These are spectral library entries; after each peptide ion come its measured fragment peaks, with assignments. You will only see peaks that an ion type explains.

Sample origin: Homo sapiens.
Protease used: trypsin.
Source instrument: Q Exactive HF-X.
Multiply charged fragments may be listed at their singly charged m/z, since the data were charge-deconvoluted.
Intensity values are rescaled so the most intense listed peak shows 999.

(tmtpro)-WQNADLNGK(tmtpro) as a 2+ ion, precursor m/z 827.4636
305.215	999	cleaved tag
451.321	822	y1
463.300	496	a1
491.295	798	b1
508.343	827	y2
619.354	355	b2
622.386	492	y3
733.397	156	b3
735.470	460	y4
850.498	148	y5
904.509	57	y6-17
919.461	404	b5
921.529	69	y6
1018.557	96	y7-17
1032.548	216	b6
1035.580	237	y7
1163.639	231	y8
Certainty: near certain